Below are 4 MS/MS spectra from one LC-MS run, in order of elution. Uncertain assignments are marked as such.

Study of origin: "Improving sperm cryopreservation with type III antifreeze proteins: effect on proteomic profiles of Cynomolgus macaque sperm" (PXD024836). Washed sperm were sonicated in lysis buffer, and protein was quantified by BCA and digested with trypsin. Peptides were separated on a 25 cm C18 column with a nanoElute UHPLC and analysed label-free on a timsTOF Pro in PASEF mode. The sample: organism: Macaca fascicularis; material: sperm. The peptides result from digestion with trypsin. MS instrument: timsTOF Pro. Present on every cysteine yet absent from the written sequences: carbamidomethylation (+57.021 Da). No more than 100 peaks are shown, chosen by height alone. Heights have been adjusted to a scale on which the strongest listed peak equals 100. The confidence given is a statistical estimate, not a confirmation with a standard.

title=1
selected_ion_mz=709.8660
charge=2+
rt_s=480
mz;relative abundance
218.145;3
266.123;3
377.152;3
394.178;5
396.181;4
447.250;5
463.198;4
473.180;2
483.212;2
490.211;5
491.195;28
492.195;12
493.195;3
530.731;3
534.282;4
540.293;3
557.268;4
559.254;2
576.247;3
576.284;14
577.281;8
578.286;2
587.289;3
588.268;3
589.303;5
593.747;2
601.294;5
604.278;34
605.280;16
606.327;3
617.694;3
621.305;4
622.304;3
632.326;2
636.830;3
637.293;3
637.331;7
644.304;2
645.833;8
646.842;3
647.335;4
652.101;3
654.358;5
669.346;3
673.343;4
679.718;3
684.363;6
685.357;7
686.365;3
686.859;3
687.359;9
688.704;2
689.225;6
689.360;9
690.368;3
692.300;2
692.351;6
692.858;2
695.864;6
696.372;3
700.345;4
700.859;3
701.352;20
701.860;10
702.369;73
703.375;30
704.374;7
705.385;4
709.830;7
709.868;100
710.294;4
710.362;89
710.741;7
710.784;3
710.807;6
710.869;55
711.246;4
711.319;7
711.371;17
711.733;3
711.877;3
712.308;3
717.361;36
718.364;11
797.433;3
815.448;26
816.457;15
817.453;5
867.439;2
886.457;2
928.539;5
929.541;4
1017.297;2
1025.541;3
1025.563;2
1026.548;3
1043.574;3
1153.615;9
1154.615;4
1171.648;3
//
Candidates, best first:
#1 GAHQN(-nh3)IIPASTGAAK (70%)
Explained peaks:
ion	m/z
prec++	709.868
y(8)+	702.369
b(7)+	717.361
b(6)+	604.278
y(8)+ iso1	703.375
b(5)+	491.195
y(9)+	815.448
prec-NH3++	701.352
b(6)+ iso1	605.280
y(9)+ iso1	816.457
a(6)+	576.284
b(5)+ iso1	492.195
b(7)+ iso1	718.364
y(12)+	1153.615
y(13)++	645.833
y(8)+ iso2	704.374
y(8)-NH3+	685.357
y(13)-NH3++	637.331
y(8)-H2O+	684.363
b(4)+	394.178
b(13)++	601.294
y(9)+ iso2	817.453
y(10)+	928.539
y(5)+	447.250
y(12)+ iso1	1154.615
b(7)-NH3+	700.345
a(5)+	463.198
y(6)+	534.282
b(12)-NH3++	557.268
y(10)+ iso1	929.541
y(13)-H2O++	636.830
prec-H2O++	700.859
y(2)+	218.145
b(4)-NH3+	377.152
y(9)-H2O+	797.433
b(5)+ iso2	493.195
b(3)+	266.123
y(8)-NH3+ iso1	686.365
y(11)+	1025.563
b(5)-H2O+	473.180
b(9)-H2O+	867.439

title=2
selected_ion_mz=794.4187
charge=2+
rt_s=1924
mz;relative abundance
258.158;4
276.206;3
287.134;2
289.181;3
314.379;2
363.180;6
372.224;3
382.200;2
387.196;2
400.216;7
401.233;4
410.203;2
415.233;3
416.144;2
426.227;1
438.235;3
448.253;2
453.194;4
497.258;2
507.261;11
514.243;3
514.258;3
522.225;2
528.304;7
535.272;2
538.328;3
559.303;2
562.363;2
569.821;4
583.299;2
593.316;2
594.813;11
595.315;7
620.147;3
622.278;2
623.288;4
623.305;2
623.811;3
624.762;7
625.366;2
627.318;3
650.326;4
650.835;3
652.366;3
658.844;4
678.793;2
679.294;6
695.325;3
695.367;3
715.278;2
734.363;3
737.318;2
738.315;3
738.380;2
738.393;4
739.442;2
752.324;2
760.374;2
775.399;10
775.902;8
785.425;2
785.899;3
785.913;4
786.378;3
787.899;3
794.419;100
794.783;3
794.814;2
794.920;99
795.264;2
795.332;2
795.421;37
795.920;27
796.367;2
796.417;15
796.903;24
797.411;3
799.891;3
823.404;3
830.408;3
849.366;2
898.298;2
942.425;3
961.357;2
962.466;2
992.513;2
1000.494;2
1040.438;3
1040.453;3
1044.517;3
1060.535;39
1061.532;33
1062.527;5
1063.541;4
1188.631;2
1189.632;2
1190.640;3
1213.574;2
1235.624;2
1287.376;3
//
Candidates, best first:
#1 LSAQKPLLDDGQFR (99%)
Precursor error: -11.8 ppm
Explained peaks:
ion	m/z
prec++	794.419
prec++ iso1	794.920
y(9)+	1060.535
prec++ iso2	795.421
y(9)+ iso1	1061.532
prec++ iso3	795.920
y(4)+	507.261
y(10)++	594.813
b(5)+	528.304
b(4)+	400.216
y(10)++ iso1	595.315
y(9)+ iso2	1062.527
y(11)++	658.844
prec-NH3++	785.913
y(11)-NH3++	650.326
y(10)+ iso2	1190.640
prec-H2O++	785.425
b(6)+	625.366
y(6)+	737.318
y(5)+	622.278
y(10)+	1188.631
y(10)+ iso1	1189.632
int SAQ	287.134
b(4)-H2O+	382.200

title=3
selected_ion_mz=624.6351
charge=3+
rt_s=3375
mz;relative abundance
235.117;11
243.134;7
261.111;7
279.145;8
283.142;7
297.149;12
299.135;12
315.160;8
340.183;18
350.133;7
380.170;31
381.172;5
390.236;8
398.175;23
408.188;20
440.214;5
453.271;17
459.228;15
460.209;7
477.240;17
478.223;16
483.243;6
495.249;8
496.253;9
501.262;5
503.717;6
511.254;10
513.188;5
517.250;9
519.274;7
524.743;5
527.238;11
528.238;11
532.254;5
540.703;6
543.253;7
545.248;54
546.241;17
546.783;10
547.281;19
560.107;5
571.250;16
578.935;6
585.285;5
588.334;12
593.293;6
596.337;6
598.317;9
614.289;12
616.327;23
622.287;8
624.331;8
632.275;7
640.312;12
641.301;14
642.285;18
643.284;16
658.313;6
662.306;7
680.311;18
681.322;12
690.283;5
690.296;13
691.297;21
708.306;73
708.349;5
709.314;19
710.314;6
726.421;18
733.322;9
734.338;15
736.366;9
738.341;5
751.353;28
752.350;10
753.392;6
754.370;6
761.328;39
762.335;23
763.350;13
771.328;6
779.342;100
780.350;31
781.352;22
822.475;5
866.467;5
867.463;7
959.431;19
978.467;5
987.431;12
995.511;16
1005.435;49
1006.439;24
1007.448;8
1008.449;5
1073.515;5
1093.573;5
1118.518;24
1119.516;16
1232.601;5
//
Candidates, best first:
#1 HPYFYAPELLYYAN(-nh3)K (60%)
Explained peaks:
ion	m/z
b(6)+	779.342
b(5)+	708.306
b(4)+	545.248
b(8)+	1005.435
b(6)-H2O+	761.328
b(6)+ iso1	780.350
b(3)-H2O+	380.170
a(6)+	751.353
b(8)+ iso1	1006.439
b(9)+	1118.518
b(6)-H2O+ iso1	762.335
int PELLY	616.327
b(3)+	398.175
b(6)+ iso2	781.352
int PYF	408.188
b(5)+ iso1	709.314
y(9)++	547.281
int PYFYA	642.285
a(5)+	680.311
int PEL	340.183
y(4)+	478.223
int PYFY	571.250
b(9)+ iso1	1119.516
int PYFYA iso1	643.284
y(5)+	641.301
b(5)-H2O+	690.296
b(8)-H2O+	987.431
b(2)+	235.117
b(4)-H2O+	527.238
a(6)+ iso1	752.350
a(4)+	517.250
b(8)+ iso2	1007.448
int LLY	390.236
y(3)+	315.160
int ELLY	519.274
y(7)+	867.463
b(5)+ iso2	710.314
y(6)+	754.370
b(3)-H2O+ iso1	381.172
int LYY	440.214
y(9)+	1093.573
b(8)+ iso3	1008.449
y(8)-H2O+	978.467

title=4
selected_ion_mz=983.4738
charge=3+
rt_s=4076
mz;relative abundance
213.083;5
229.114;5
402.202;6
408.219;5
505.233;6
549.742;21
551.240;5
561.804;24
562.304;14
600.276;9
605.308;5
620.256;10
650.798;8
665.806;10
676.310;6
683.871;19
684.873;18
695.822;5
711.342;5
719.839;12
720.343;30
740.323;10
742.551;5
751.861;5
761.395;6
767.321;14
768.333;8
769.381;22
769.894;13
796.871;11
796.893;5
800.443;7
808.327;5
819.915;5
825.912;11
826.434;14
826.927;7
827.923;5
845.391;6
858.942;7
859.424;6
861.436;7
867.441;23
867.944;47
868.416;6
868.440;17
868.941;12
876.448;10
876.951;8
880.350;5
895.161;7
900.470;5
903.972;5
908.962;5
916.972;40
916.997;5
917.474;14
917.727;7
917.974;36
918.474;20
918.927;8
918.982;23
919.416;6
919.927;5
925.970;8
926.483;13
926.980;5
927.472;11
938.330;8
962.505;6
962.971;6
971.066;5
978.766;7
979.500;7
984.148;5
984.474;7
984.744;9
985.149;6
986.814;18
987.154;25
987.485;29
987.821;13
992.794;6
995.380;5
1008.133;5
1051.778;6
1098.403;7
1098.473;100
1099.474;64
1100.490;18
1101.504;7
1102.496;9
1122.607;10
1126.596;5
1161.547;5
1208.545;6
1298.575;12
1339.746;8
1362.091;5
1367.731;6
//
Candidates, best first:
#1 ETAEAFLGHPVTNAVITVPAYFN(deam)DSQR (80%)
Explained peaks:
ion	m/z
y(9)+	1098.473
y(9)+ iso1	1099.474
b(17)-NH3++	867.944
b(18)-H2O++	916.972
b(17)-H2O++	867.441
b(15)++	769.381
y(9)++	549.742
b(17)-NH3++ iso1	868.440
b(18)-H2O++ iso1	917.474
y(6)+	767.321
b(14)++	719.839
y(11)+	1298.575
b(17)-NH3++ iso2	868.941
b(16)++	825.912
y(5)+	620.256
b(17)++	876.448
b(17)++ iso1	876.951
b(18)++	925.970
y(4)+	505.233
b(14)-NH3++	711.342
b(2)-H2O+	213.083